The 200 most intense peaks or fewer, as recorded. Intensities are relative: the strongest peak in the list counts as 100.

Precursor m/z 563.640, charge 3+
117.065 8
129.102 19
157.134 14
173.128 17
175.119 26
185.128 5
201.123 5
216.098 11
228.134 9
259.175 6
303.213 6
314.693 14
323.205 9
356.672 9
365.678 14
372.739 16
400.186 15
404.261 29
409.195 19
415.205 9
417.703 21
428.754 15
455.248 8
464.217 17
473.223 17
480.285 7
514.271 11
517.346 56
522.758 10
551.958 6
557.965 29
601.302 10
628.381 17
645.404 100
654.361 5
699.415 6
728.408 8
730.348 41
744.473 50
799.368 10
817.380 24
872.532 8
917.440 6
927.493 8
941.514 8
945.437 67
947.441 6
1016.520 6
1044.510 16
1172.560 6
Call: (cam)-SNRVSESQVQLTKR
P(correct): 75%
Also possible: none
Measured neutral mass: 1687.898 Da
Peak identities:
a1: 117.065
y1: 175.119
int(SQ): 216.098
int(QV): 228.134
y4^2: 259.175
y2: 303.213
y5-17^2: 314.693
y5^2: 323.205
b6-18^2: 356.672
b6^2: 365.678
y6^2: 372.739
b7-18^2: 400.186
y3: 404.261
b7^2: 409.195
b3: 415.205
b8-18^2: 464.217
b8^2: 473.223
y8^2: 480.285
b4: 514.271
y4: 517.346
b9^2: 522.758
precursor-17^3: 557.965
b5: 601.302
y5-17: 628.381
y5: 645.404
b6: 730.348
y6: 744.473
b7-18: 799.368
b7: 817.380
y7: 872.532
a8: 917.440
b8: 945.437
b9: 1044.510
b10: 1172.560

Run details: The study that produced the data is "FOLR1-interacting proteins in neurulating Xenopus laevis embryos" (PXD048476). This sample is of Xenopus laevis origin. The study asks how folate receptor 1 (FOLR1) acts during neural tube formation beyond its role in folate transport. FOLR1 was immunoprecipitated from lysates of neurulating Xenopus laevis embryos, and the co-precipitated proteins were identified by LC-MS/MS. Control immunoprecipitations used anti-GFP antibody or normal rabbit IgG. Stage 16 embryo lysates; FOLR1 immunoprecipitation with cross-linked protein G beads; short SDS-PAGE run; in-gel trypsin digestion; nanoLC C18 separation on Q Exactive Plus; top 15 HCD data-dependent acquisition; X! Tandem search. The digestion used trypsin.